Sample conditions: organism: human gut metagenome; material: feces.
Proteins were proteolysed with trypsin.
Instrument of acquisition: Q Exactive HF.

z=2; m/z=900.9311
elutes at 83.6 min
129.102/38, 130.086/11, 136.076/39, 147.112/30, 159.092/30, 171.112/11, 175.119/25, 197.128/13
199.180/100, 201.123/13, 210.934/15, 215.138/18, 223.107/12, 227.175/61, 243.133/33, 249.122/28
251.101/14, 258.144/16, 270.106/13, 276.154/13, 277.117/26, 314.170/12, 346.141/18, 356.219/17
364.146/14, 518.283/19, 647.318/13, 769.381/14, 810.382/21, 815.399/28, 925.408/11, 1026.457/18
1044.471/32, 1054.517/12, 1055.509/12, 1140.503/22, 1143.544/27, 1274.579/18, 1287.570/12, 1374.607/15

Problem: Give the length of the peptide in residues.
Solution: It has 15 residues.

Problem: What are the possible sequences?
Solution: ILEASFNTDYEEIEK
Certainty: 0.99

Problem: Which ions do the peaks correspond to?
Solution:
* 129.102 = y1-H2O
* 130.086 = y1-NH3
* 136.076 = immonium Y
* 147.112 = y1
* 199.180 = a2
* 215.138 = internal LE-CO
* 227.175 = b2
* 243.133 = internal LE
* 258.144 = y2-H2O
* 276.154 = y2
* 314.170 = internal LEA
* 356.219 = b3
* 518.283 = y4
* 647.318 = y5
* 810.382 = y6
* 925.408 = y7
* 1026.457 = y8
* 1140.503 = y9
* 1287.570 = y10
* 1374.607 = y11

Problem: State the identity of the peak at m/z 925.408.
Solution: m/z 925.408 is y7: the last 7 residues (DYEEIEK), charge 1+.

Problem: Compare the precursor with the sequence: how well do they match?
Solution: The computed m/z is 900.9305; the error is therefore +0.6 ppm.

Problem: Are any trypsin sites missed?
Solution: Zero missed sites.